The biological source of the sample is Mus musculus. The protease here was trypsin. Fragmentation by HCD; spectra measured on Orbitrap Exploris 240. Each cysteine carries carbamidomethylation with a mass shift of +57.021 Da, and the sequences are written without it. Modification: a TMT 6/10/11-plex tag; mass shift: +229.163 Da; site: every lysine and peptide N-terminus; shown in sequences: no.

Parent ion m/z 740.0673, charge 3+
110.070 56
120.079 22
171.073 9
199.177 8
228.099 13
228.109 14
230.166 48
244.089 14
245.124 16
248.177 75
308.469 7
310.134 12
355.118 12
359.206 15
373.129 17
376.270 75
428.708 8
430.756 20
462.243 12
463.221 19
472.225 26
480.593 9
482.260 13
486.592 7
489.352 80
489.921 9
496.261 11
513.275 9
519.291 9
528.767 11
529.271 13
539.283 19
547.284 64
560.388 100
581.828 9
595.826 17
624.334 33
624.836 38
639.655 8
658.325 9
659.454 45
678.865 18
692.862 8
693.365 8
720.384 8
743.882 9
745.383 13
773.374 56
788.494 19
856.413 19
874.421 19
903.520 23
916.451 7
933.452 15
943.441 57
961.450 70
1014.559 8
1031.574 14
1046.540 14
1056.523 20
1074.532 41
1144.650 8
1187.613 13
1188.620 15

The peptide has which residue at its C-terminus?
It is lysine (K).

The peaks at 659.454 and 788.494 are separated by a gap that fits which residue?
gap=129.040; residue=glutamate (E); residue mass=129.043

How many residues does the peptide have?
It contains 16 residues.

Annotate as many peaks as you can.
376.270 [y1], 489.352 [y2], 560.388 [y3], 659.454 [y4], 788.494 [y5], 903.520 [y6], 1031.574 [y7], 1144.650 [y8], 359.206 [b1], 547.284 [b3], 773.374 [b5], 874.421 [b6], 961.450 [b7], 1074.532 [b8], 1187.613 [b9], 529.271 [b3-18], 856.413 [b6-18], 943.441 [b7-18], 1056.523 [b8-18], 519.291 [a3], 745.383 [a5], 933.452 [a7], 1046.540 [a8], 244.089 [int. QD], 355.118 [int. QDE-18], 373.129 [int. QDE], 230.166 [cleaved tag], 1188.620 [b9 iso1]

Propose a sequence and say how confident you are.
- ETSPETSLIQDEVALK, probability 99%

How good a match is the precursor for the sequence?
By calculation the m/z is 740.0788, which means an error of -15.5 ppm.

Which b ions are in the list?
b1, b3, b5, b6, b7, b8 and b9.

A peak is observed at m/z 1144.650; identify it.
What appears at m/z 1144.650 is y8, namely the last 8 residues (IQDEVALK), charge 1+.

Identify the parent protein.
Microtubule-associated protein 2 (Map2, P20357), residues 1159 to 1174.